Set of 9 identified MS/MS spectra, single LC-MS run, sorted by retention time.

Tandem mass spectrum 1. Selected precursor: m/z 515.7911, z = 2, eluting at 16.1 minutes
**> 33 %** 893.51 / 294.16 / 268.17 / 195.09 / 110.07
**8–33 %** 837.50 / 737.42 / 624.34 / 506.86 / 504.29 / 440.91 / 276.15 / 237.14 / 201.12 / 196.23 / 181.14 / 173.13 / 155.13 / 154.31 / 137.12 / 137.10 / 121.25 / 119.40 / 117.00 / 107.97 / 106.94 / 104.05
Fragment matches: 181.14 [y1 +R(+6)], 268.17 [y2 +S], 624.34 [y6], 737.42 [y7 +I], 893.51 [y9 +GV], 195.09 [b2 +HG], 294.16 [b3 +V], 276.15 [b3-H2O], 110.07 [imm(H)]
Best candidate: HGVIVAADSR(+6), probability 99%
Modified residues: a heavy SILAC label on R10; Mass error: +1.3 ppm; Bond coverage: 6 of 9; Observed mass: 1029.568 Da

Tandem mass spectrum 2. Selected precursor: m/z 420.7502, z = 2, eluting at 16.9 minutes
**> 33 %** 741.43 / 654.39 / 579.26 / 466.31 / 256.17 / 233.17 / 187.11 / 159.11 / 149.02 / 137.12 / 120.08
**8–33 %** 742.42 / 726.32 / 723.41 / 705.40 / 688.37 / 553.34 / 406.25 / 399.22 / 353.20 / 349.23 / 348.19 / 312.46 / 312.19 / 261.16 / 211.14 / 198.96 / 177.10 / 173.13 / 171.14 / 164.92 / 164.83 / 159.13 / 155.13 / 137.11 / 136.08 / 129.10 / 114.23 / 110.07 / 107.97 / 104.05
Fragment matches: 155.13 [y1 +K(+8)], 256.17 [y2 +T], 466.31 [y4 +PL], 553.34 [y5 +S], 654.39 [y6 +T], 741.43 [y7 +S], 187.11 [b2 +VS], 137.12 [y1-H2O], 723.41 [y7-H2O], 159.11 [a2], 312.19 [PLT internal], 399.22 [TSPL internal]
Best candidate: VSTSPLTK(+8), probability 99%
Modified residues: a heavy SILAC label on K8; Mass error: +1.7 ppm; Bond coverage: 6 of 7; Observed mass: 839.486 Da

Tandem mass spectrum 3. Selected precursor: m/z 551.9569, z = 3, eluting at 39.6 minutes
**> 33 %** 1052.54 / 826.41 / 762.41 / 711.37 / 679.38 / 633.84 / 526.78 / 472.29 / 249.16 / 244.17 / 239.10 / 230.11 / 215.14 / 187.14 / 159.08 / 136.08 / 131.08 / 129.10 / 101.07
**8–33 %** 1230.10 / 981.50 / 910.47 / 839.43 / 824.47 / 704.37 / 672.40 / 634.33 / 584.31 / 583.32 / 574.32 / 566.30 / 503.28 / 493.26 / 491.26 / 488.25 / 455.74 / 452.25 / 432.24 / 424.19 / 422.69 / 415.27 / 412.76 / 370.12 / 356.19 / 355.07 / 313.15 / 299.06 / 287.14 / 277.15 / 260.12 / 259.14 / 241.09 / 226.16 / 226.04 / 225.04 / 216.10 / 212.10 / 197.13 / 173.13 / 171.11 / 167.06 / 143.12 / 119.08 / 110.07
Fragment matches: 244.17 [y2 +PK], 432.24 [y4 +ST], 503.28 [y5 +A], 574.32 [y6 +A], 711.37 [y7 +H], 356.19 [y7(2+)], 839.43 [y8 +Q], 910.47 [y9 +A], 455.74 [y9(2+)], 981.50 [y10 +A], 491.26 [y10(2+)], 1052.54 [y11 +A], 526.78 [y11(2+)], 583.32 [y12(2+) +I], 633.84 [y13(2+) +T], 159.08 [b2 +SA], 260.12 [b3 +T], 129.10 [y1-H2O], 226.16 [y2-H2O], 584.31 [b6-H2O], 131.08 [a2], 212.10 [AAS-H2O internal], 230.11 [AAS internal], 101.07 [imm(Q)], 110.07 [imm(H)]
Best candidate: SATQTIAAAQHAASTPK, probability 99%
Modified residues: none; Mass error: +0.4 ppm; Bond coverage: 13 of 16; Observed mass: 1652.849 Da

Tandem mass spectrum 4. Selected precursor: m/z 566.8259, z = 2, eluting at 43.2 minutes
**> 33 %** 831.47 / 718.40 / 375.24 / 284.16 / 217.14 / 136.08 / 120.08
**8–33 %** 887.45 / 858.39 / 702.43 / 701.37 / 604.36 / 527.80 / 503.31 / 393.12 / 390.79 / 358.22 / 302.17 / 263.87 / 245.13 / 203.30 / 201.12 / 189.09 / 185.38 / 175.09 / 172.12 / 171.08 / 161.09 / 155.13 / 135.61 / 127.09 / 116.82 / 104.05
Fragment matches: 375.24 [y3 +PPR(+6)], 503.31 [y4 +Q], 604.36 [y5 +T], 718.40 [y6 +N], 831.47 [y7 +L], 189.09 [b2 +TS], 302.17 [b3 +L], 358.22 [y3-NH3], 701.37 [y6-NH3], 171.08 [b2-H2O], 284.16 [b3-H2O], 161.09 [a2], 201.12 [SL internal]
Best candidate: TSLLNTQPPR(+6), probability 99%
Modified residues: a heavy SILAC label on R10; Mass error: +2.6 ppm; Bond coverage: 6 of 9; Observed mass: 1131.637 Da

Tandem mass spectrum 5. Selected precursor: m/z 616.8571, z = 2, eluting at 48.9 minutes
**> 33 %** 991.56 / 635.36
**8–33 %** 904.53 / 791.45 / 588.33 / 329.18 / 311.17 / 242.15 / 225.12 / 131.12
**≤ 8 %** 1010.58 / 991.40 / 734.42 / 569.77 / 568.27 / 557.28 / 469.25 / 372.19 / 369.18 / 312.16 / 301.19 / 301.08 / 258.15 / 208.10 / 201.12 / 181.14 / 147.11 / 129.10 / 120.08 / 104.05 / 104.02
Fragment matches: 181.14 [y1 +R(+6)], 635.36 [y7], 734.42 [y8 +V], 791.45 [y9 +G], 904.53 [y10 +L], 991.56 [y11 +S], 242.15 [b2 +LQ], 329.18 [b3 +S], 225.12 [b2-NH3], 311.17 [b3-H2O], 312.16 [b3-NH3], 301.19 [a3], 201.12 [SL internal], 258.15 [SLG internal]
Best candidate: LQSLGVPGAAASR(+6), probability 99%
Modified residues: a heavy SILAC label on R13; Mass error: +1.3 ppm; Bond coverage: 6 of 12; Observed mass: 1231.700 Da

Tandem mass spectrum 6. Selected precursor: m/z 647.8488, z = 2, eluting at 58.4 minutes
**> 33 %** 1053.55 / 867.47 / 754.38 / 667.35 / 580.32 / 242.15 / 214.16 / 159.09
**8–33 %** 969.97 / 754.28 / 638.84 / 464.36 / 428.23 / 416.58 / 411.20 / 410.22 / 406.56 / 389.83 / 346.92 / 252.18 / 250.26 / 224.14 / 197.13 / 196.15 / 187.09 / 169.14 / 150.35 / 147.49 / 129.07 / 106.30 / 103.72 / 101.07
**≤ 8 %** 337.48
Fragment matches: 252.18 [y2 +PK(+8)], 580.32 [y6], 667.35 [y7 +S], 754.38 [y8 +S], 867.47 [y9 +L], 1053.55 [y10 +W], 242.15 [b2 +QI], 428.23 [b3 +W], 224.14 [b2-H2O], 410.22 [b3-H2O], 411.20 [b3-NH3], 101.07 [a1], 214.16 [a2], 638.84 [prec-H2O(2+)], 159.09 [imm(W)]
Best candidate: QIWLSSPSSGPK(+8), probability 99%
Modified residues: a heavy SILAC label on K12; Mass error: +1.7 ppm; Bond coverage: 6 of 11; Observed mass: 1293.683 Da

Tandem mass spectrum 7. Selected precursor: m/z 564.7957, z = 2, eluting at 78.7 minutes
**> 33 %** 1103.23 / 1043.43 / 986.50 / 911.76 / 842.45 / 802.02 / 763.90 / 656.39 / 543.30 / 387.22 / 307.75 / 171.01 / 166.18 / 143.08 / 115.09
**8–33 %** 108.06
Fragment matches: 387.22 [y3 +TMK(+8)], 543.30 [y5 +GV], 656.39 [y6 +L], 842.45 [y8 +GE], 986.50 [y10 +GS], 143.08 [b2 +AA], 115.09 [a2]
Best candidate: AAGSGELGVTMK(+8), probability 90%
Modified residues: a heavy SILAC label on K12; Mass error: +2.9 ppm; Bond coverage: 5 of 11; Observed mass: 1127.577 Da

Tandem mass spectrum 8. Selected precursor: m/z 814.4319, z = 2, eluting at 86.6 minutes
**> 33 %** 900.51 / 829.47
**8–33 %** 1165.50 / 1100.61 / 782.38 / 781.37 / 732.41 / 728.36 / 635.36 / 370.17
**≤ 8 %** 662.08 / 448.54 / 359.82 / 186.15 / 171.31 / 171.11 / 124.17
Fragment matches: 635.36 [y5], 732.41 [y6 +P], 829.47 [y7 +P], 900.51 [y8 +A], 1100.61 [y10 +SL], 728.36 [b8], 781.37 [b9-H2O], 782.38 [b9-NH3]
Best candidate: TGPSGQSLAPPPPPYR(+6), probability 90%
Modified residues: a heavy SILAC label on R16; Mass error: +1.9 ppm; Bond coverage: 5 of 15; Observed mass: 1626.849 Da

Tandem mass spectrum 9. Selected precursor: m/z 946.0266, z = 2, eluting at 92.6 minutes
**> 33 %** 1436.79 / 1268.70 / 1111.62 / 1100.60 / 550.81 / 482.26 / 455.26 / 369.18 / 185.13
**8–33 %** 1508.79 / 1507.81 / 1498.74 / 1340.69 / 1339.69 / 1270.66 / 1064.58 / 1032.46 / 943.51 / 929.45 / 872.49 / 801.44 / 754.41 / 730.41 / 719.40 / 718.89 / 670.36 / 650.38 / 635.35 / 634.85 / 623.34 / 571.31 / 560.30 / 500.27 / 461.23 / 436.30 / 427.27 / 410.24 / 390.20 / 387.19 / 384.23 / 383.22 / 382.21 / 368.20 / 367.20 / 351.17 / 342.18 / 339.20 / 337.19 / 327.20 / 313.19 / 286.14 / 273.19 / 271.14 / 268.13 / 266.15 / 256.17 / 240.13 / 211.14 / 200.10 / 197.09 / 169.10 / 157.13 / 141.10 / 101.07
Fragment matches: 383.22 [y3 +PMK(+8)], 650.38 [y6 +GPL], 1100.60 [y11], 550.81 [y11(2+)], 1268.70 [y13 +PA], 634.85 [y13(2+)], 670.36 [y14(2+) +A], 1436.79 [y15 +P], 718.89 [y15(2+)], 1507.81 [y16 +A], 754.41 [y16(2+)], 185.13 [b2 +AL], 256.17 [b3 +A], 384.23 [b4 +Q], 455.26 [b5 +A], 623.34 [b7 +PA], 1508.79 [b17], 367.20 [b4-NH3], 157.13 [a2], 427.27 [a5], 141.10 [AP-CO internal], 169.10 [AP internal], 200.10 [AQ internal], 211.14 [PL internal], 240.13 [APA internal], 266.15 [PAP internal], 271.14 [AQA internal], 313.19 [LAQ internal], 337.19 [APAP internal], 368.20 [AQAP internal], 101.07 [imm(Q)]
Best candidate: ALAQAPAPAPGPAQGPLPMK(+8), probability 90%
Modified residues: a heavy SILAC label on K20; Mass error: +5.8 ppm; Bond coverage: 9 of 19; Observed mass: 1890.039 Da

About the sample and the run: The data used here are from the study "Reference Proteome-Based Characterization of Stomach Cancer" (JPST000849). Taxonomy: Homo sapiens. Protease: trypsin. Fragment spectra were generated by HCD and measured on Q Exactive.